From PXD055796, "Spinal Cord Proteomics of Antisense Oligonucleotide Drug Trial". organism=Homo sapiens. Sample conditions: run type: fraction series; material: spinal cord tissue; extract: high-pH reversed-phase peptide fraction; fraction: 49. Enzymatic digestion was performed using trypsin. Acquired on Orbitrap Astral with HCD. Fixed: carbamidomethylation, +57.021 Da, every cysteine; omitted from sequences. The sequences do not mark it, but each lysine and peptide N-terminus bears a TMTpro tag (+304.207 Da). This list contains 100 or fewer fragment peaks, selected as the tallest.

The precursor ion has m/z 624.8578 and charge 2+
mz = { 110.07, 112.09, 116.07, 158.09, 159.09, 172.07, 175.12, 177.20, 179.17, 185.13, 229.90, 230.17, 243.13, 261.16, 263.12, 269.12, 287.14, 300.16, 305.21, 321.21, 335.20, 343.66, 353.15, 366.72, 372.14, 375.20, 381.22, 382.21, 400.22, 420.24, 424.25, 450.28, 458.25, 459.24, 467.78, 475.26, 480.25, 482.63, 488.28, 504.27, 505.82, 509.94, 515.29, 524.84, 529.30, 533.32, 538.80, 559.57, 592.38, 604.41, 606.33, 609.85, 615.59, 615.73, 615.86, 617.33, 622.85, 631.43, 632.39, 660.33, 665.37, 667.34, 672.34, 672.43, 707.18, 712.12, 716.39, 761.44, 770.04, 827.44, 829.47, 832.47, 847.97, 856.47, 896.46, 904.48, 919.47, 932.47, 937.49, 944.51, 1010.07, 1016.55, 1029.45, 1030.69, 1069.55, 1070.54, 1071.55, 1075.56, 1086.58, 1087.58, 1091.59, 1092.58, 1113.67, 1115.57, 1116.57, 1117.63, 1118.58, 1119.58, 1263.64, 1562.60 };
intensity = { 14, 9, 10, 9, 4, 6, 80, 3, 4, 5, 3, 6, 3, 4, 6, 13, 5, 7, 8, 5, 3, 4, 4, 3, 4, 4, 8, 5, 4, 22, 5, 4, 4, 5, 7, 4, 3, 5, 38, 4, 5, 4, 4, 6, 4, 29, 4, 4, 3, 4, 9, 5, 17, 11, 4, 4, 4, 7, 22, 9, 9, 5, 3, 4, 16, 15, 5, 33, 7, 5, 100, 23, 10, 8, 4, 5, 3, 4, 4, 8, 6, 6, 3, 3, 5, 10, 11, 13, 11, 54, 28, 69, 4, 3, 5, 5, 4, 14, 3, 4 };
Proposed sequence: DLVEALER
Match probability: 0.99
Monoisotopic mass: 1247.7046 Da | Precursor error: -2.8 ppm | Explained intensity: 39% | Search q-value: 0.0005 | Stretches of unproven order: L6-E7
What each peak is: [(112.09, "imm. R-NH3"), (158.09, "y_1-NH3"), (175.12, "y_1"), (287.14, "y_2-NH3"), (300.16, "y_5-H2O++"), (305.21, "intact tag"), (400.22, "y_3-NH3"), (420.24, "b_1"), (488.28, "y_4"), (533.32, "b_2"), (615.86, "precursor-H2O++"), (617.33, "y_5"), (632.39, "b_3"), (716.39, "y_6"), (761.44, "b_4"), (829.47, "y_7"), (832.47, "b_5")]